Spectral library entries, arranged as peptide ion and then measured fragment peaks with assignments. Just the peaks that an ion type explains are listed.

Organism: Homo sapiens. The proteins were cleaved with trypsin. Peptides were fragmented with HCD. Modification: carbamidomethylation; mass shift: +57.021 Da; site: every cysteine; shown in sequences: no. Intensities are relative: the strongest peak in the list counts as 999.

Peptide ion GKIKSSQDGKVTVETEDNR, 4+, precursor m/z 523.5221
"101.071","185" Imm-Q
"102.055","427" Imm-E
"141.102","77" b3-H2O(2+)
"169.097","91" b2-NH3
"175.119","187" y1
"186.123","469" b2
"272.135","95" y2-NH3
"281.197","85" b3-H2O
"289.161","999" y2
"299.207","132" b3
"317.643","95" y5(2+)
"404.188","551" y3
"515.219","92" y4-H2O
"515.289","119" b10(2+)
"533.231","467" y4
"606.339","125" b12-H2O(2+)
"615.346","163" b12(2+)
"634.278","815" y5
"664.877","115" b13(2+)
"745.311","208" y6-H2O
"763.319","284" y6
"862.385","96" y7
"963.438","78" y8
Match confidence: 99%

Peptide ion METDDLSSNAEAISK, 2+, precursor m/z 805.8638
"104.053","373" Imm-M
"129.102","109" y1-H2O
"130.086","52" y1-NH3
"147.112","112" y1
"189.087","31" int TD-CO
"201.123","52" int LS
"213.087","43" int ET-H2O
"216.134","75" y2-H2O
"217.081","111" int TD
"229.118","36" int DL
"231.097","42" int ET
"233.095","789" a2
"234.144","638" y2
"261.090","999" b2
"314.097","45" int TDD-H2O
"328.113","36" int ETD-H2O
"332.108","400" int TDD
"344.127","35" b3-H2O
"344.145","45" int DDL
"346.124","35" int ETD
"347.228","209" y3
"362.137","188" b3
"418.265","291" y4
"445.192","72" int TDDL
"459.153","39" b4-H2O
"461.150","70" int ETDD
"477.164","89" b4
"547.308","131" y5
"574.181","117" b5-H2O
"592.191","159" b5
"618.344","112" y6
"677.280","47" a6
"687.264","74" b6-H2O
"705.274","48" b6
"732.388","139" y7
"796.857","65" precursor-H2O(2+)
"819.419","380" y8
"888.440","38" y9-H2O
"906.451","923" y9
"1019.534","243" y10
"1134.562","209" y11
"1249.588","183" y12
"1350.636","327" y13
"1479.678","30" y14
Match confidence: 99%

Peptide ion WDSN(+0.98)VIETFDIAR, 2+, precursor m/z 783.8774
"102.055","73" Imm-E
"120.081","580" Imm-F
"159.092","435" Imm-W
"175.119","197" y1
"185.128","58" int IA
"201.123","206" int DI-CO
"215.138","71" int IE-CO
"229.118","119" int DI
"243.135","58" int IE
"246.156","61" y2
"249.122","72" int TF
"302.109","194" b2
"359.238","129" y3
"389.151","76" b3
"417.160","108" int DSN(+0.98)V
"474.270","93" y4
"486.165","64" b4-H2O
"487.145","241" b4-NH3
"504.172","138" b4
"575.242","108" a5
"585.233","58" b5-H2O
"586.213","80" b5-NH3
"603.235","103" b5
"621.334","132" y5
"722.384","347" y6
"833.423","70" y7-H2O
"851.425","692" y7
"946.487","61" y8-H2O
"964.509","999" y8
"1063.579","220" y9
"1178.601","145" y10
"1265.638","383" y11
"1380.666","188" y12
Match confidence: 99%